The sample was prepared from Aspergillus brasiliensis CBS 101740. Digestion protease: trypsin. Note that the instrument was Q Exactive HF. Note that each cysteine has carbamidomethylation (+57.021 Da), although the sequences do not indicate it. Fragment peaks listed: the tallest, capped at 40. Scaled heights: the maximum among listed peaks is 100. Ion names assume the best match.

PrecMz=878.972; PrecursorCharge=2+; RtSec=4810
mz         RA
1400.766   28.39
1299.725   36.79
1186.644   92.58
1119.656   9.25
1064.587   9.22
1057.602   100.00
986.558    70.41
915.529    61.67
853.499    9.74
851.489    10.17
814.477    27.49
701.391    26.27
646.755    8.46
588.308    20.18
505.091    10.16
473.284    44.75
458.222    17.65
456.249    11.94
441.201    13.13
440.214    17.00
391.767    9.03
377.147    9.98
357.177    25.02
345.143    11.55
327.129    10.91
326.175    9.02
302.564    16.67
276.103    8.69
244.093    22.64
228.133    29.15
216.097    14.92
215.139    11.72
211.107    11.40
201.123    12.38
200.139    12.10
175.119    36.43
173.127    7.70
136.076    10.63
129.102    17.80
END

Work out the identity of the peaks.
175.12 y1, 473.28 y4, 588.31 y5, 701.39 y6, 814.48 y7, 915.53 y8, 986.56 y9, 1057.60 y10, 1186.64 y11, 1299.73 y12, 1400.77 y13, 228.13 b2, 357.18 b3, 458.22 b4, 456.25 y4-NH3, 211.11 b2-NH3, 440.21 b4-H2O, 441.20 b4-NH3, 200.14 a2, 215.14 internal TL, 216.10 internal NE-CO, 244.09 internal NE, 327.13 internal NET-H2O, 345.14 internal NET

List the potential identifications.
LNETLEAATLIDNAIR (0.99)

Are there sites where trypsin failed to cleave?
The peptide contains none.

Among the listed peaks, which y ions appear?
y1, y4, y5, y6, y7, y8, y9, y10, y11, y12 and y13.

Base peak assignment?
The annotation at m/z 1057.602 is y10, which stands for the last 10 residues (AATLIDNAIR), charge 1+.

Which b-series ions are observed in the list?
b2, b3 and b4.